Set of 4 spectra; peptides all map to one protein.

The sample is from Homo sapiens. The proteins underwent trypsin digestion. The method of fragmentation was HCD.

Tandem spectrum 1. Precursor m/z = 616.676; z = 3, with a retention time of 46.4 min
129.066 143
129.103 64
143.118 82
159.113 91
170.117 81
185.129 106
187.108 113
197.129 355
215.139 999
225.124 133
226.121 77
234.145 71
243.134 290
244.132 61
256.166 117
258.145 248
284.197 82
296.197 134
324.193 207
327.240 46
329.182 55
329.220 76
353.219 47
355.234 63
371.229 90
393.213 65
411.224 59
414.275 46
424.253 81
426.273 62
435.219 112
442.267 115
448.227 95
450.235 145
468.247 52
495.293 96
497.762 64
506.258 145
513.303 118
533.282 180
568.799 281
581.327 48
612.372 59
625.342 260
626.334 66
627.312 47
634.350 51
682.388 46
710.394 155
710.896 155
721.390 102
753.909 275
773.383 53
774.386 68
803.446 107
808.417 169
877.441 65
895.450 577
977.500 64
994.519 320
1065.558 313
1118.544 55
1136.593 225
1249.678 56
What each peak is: [(234.15, "y2 +SK"), (435.22, "y4 +SN"), (506.26, "y5 +A"), (634.35, "y6 +K"), (721.39, "y7 +S"), (808.42, "y8 +S"), (895.45, "y9 +S"), (448.23, "y9²⁺"), (994.52, "y10 +V"), (497.76, "y10²⁺"), (1065.56, "y11 +A"), (533.28, "y11²⁺"), (1136.59, "y12 +A"), (568.80, "y12²⁺"), (1249.68, "y13 +L"), (625.34, "y13²⁺"), (710.39, "y15²⁺ +GL"), (753.91, "y16²⁺ +S"), (803.45, "y17²⁺ +V"), (243.13, "b2 +EI"), (129.10, "y1-H2O"), (877.44, "y9-H2O"), (977.50, "y10-NH3"), (225.12, "b2-H2O"), (324.19, "b3-H2O"), (411.22, "b4-H2O"), (468.25, "b5-H2O"), (581.33, "b6-H2O"), (215.14, "a2"), (159.11, "internal VS-CO"), (185.13, "internal LA"), (187.11, "internal VS"), (226.12, "internal VSG-H2O"), (244.13, "internal VSG"), (256.17, "internal LAA"), (258.15, "internal SGL"), (284.20, "internal GLL"), (329.18, "internal AAVS"), (355.23, "internal GLLA"), (371.23, "internal SGLL"), (710.90, "y15²⁺ M+1")]
Match: EIVSGLLAAVSSSKASNSK - near certain

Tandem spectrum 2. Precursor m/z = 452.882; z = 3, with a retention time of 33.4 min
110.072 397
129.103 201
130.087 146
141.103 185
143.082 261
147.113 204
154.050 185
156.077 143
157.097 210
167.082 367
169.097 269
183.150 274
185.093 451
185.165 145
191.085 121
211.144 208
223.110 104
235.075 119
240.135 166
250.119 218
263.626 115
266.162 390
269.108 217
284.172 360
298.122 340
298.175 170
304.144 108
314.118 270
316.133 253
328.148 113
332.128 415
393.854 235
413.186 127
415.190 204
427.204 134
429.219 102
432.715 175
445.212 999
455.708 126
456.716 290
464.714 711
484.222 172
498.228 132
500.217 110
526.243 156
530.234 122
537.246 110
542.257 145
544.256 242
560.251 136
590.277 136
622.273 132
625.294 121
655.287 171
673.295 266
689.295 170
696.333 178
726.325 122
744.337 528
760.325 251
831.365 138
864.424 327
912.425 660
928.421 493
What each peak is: [(147.11, "y1 +K"), (284.17, "y2 +H"), (544.26, "y4 +EM"), (673.30, "y5 +E"), (744.34, "y6 +A"), (912.43, "y8 +PA"), (456.72, "y8²⁺"), (530.23, "y9²⁺ +M[Oxidation]"), (622.27, "y11²⁺ +PS"), (211.14, "b2 +LP"), (298.18, "b3 +S"), (445.21, "b4 +M[Oxidation]"), (129.10, "y1-H2O"), (130.09, "y1-NH3"), (266.16, "y2-H2O"), (526.24, "y4-H2O"), (263.63, "y4-H2O²⁺"), (655.29, "y5-H2O"), (328.15, "y5-H2O²⁺"), (726.33, "y6-H2O"), (590.28, "y11-CH4SO²⁺"), (427.20, "b4-H2O"), (183.15, "a2"), (240.14, "internal PAA"), (314.12, "internal PSM[Oxidation]-H2O"), (316.13, "internal M[Oxidation]PA"), (332.13, "internal PSM[Oxidation]"), (500.22, "internal PSM[Oxidation]PA"), (110.07, "Imm-H")]
Match: LPSM[Oxidation]PAAEEMHK - very likely; or LPSMPAAEEM[Oxidation]HK - long shot

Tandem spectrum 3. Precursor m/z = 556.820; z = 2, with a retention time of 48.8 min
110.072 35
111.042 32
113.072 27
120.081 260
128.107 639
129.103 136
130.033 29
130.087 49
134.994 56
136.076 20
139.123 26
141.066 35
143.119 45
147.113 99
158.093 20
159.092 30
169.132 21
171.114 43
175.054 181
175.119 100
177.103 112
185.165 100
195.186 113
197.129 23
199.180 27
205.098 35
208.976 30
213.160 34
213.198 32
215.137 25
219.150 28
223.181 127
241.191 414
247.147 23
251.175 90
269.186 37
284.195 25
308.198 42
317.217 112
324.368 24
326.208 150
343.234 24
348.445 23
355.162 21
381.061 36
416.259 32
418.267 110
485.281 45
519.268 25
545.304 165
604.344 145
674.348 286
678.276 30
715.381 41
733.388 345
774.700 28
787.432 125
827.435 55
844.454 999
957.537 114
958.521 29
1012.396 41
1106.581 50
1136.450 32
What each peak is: [(175.12, "y1 +R"), (416.26, "y3 +QL"), (545.30, "y4 +E"), (674.35, "y5 +E"), (787.43, "y6 +L"), (844.45, "y7 +G"), (957.54, "y8 +L"), (269.19, "b2 +[Acetyl]-LL"), (326.21, "b3 +G"), (158.09, "y1-NH3"), (251.18, "b2-H2O"), (308.20, "b3-H2O"), (128.11, "a1"), (241.19, "a2"), (143.12, "internal LG-CO"), (171.11, "internal LG")]
Match: [Acetyl]-LLGLEEQLR - near certain

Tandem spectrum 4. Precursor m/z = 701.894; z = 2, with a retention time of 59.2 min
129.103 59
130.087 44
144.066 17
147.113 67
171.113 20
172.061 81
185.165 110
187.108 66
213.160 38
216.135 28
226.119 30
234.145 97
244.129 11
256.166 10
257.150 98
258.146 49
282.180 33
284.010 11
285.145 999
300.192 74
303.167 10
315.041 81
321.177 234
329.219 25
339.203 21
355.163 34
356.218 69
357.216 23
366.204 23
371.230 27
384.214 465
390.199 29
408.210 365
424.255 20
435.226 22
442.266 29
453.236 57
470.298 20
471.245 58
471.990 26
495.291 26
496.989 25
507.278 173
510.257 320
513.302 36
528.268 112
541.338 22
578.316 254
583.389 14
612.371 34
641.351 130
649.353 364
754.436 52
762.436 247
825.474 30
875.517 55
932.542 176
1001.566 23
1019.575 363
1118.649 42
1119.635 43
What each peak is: [(147.11, "y1 +K"), (234.15, "y2 +S"), (321.18, "y3 +S"), (408.21, "y4 +S"), (507.28, "y5 +V"), (578.32, "y6 +A"), (649.35, "y7 +A"), (762.44, "y8 +L"), (875.52, "y9 +L"), (932.54, "y10 +G"), (1019.58, "y11 +S"), (1118.65, "y12 +V"), (172.06, "b1 +[Acetyl]-E"), (285.15, "b2 +I"), (384.21, "b3 +V"), (471.25, "b4 +S"), (528.27, "b5 +G"), (641.35, "b6 +L"), (754.44, "b7 +L"), (825.47, "b8 +A"), (129.10, "y1-H2O"), (130.09, "y1-NH3"), (216.14, "y2-H2O"), (303.17, "y3-H2O"), (390.20, "y4-H2O"), (1001.57, "y11-H2O"), (366.20, "b3-H2O"), (453.24, "b4-H2O"), (510.26, "b5-H2O"), (144.07, "a1"), (257.15, "a2"), (356.22, "a3"), (171.11, "internal GL"), (185.17, "internal IV-CO"), (187.11, "internal VS"), (213.16, "internal IV"), (226.12, "internal VSG-H2O"), (244.13, "internal VSG"), (256.17, "internal LAA"), (258.15, "internal SGL"), (282.18, "internal IVS-H2O"), (300.19, "internal IVS"), (357.22, "internal IVSG"), (371.23, "internal SGLL")]
Match: [Acetyl]-EIVSGLLAAVSSSK - near certain

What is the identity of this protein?
Protein ITPRID2 (ITPRID2, P28290).

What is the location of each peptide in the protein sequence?
LLGLEEQLR (1026-1034), LPSMPAAEEMHK (1201-1212), EIVSGLLAAVSSSK (1237-1250), EIVSGLLAAVSSSKASNSK (1237-1255).

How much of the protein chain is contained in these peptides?
Coverage by residue: 40 of 1259 (3%).